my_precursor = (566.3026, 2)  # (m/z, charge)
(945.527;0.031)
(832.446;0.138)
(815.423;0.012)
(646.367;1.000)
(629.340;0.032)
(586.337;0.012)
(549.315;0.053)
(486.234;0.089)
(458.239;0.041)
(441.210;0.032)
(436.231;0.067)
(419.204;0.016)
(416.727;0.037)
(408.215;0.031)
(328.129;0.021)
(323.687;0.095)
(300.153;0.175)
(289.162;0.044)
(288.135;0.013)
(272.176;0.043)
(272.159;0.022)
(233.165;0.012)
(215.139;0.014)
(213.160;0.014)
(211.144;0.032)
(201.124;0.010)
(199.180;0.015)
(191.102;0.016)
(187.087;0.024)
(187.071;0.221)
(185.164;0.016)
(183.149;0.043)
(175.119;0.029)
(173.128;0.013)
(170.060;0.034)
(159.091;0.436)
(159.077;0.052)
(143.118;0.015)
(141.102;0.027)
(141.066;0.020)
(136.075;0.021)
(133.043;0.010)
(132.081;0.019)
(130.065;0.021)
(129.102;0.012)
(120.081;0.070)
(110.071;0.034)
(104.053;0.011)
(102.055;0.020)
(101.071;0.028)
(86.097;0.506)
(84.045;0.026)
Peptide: GELWPLFGGR 99%
Mods: none
Chemical formula: C54H78N14O13
Theoretical neutral mass: 1130.5873 Da
Error: +3.0 ppm
Matched intensity: 87%
Bonds covered: 7 of 9
Protein's organism: Homo sapiens
Neutral mass: 1130.591 Da
Annotated peaks:
- imm. E-H2O, 84.045
- imm. L/I, 86.097
- imm. E, 102.055
- imm. F, 120.081
- a2+, 159.077
- imm. W, 159.091
- y1+, 175.119
- int. PL-CO, 183.149
- b2+, 187.071
- int. PL, 211.144
- a3+, 272.159
- y3+, 289.162
- b3+, 300.153
- y6++, 323.687
- y7-NH3++, 408.215
- y7++, 416.727
- y4-NH3+, 419.204
- y4+, 436.231
- a4+, 458.239
- b4+, 486.234
- y5+, 549.315
- y6-NH3+, 629.340
- y6+, 646.367
- y7-NH3+, 815.423
- y7+, 832.446
- y8+, 945.527

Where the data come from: Species: Homo sapiens. The spectra were recorded with HCD fragmentation.